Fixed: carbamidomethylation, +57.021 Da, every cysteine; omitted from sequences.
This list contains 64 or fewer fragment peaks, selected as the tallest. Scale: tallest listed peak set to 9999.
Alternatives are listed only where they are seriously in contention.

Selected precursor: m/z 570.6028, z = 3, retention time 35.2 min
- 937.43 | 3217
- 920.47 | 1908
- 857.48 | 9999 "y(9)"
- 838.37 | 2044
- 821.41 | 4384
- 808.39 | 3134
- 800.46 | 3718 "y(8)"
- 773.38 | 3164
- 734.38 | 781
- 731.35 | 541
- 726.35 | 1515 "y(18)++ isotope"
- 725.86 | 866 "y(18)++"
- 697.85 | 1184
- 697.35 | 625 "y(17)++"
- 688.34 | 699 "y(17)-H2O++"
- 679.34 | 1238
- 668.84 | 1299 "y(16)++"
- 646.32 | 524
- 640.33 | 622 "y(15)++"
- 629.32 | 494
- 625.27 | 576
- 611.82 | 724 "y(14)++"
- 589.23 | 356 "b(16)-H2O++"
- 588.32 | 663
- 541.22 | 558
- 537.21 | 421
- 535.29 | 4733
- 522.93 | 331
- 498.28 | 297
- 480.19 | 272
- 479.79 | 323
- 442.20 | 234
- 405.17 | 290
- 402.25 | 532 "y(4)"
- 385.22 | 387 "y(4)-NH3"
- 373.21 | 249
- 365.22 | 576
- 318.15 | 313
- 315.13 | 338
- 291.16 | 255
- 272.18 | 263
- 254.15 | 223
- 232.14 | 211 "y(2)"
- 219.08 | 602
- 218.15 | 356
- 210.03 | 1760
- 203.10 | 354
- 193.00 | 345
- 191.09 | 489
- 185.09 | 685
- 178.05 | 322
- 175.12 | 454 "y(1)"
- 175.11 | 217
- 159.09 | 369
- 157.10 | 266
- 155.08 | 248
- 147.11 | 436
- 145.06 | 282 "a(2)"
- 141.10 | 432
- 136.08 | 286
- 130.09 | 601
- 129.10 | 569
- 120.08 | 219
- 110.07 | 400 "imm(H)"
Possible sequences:
#1 DGSGGGGGGGGHGPSTLGLGR	99%
Chemical formula: C67H108N26O27
Monoisotopic mass: 1708.7877 Da
Error: -0.7 ppm
Share of listed intensity explained: 35%
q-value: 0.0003
Species: Chlamydomonas reinhardtii
Observed mass: 1708.787 Da

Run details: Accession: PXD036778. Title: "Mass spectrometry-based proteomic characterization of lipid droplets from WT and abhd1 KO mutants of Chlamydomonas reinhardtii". The material is from Chlamydomonas reinhardtii. Lipid droplets were isolated from nitrogen-starved Chlamydomonas reinhardtii wild type and two abhd1 insertional knockout mutants. Label-free proteomics compares the LD protein composition between the mutants and wild type, with three replicates each. Sample details: material: isolated lipid droplets; treatment: nitrogen starvation; genotype: wild type. Digestion: trypsin. MS instrument: Q Exactive HF.